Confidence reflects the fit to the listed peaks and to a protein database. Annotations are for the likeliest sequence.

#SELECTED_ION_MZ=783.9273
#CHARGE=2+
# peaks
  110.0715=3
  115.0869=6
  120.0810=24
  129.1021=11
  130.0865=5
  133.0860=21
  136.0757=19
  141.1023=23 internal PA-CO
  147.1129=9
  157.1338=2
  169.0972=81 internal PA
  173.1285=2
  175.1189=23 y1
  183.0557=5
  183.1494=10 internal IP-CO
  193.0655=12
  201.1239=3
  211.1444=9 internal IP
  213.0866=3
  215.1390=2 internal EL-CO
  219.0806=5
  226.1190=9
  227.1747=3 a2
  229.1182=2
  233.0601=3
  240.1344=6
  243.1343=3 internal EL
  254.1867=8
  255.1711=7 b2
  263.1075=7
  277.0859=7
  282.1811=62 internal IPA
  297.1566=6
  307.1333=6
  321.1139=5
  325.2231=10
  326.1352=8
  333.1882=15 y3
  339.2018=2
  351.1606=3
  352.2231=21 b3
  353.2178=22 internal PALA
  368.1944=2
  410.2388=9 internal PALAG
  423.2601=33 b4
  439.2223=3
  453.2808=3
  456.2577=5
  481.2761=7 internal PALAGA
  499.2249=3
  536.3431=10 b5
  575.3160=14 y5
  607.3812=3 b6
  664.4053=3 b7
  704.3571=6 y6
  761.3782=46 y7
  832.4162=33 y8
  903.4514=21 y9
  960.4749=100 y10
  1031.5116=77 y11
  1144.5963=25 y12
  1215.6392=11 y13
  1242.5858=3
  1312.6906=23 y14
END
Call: [Formyl]-LIPALAGAAGELESAR (good)
Molecular formula: C68H115N19O23; Monoisotopic mass: 1565.8413 Da; Precursor error: -0.8 ppm; Intensity explained: 75%; Cleavages seen: 12 of 15; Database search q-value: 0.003; Observed mass: 1565.840 Da; Order taken from the database: L1-I2, L12-E13, S14-A15

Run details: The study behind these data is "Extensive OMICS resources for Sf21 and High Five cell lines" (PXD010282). Species listed for the study: Spodoptera frugiperda and Trichoplusia ni. The sample: strain: Sf21; material: cells; extract: tryptic peptides, high pH reversed-phase prefractionated; method: MaxQuant Andromeda peak list, HCD FTMS. Protease used: trypsin. Fragment peaks have been charge-reduced to 1+ wherever their charge could be determined.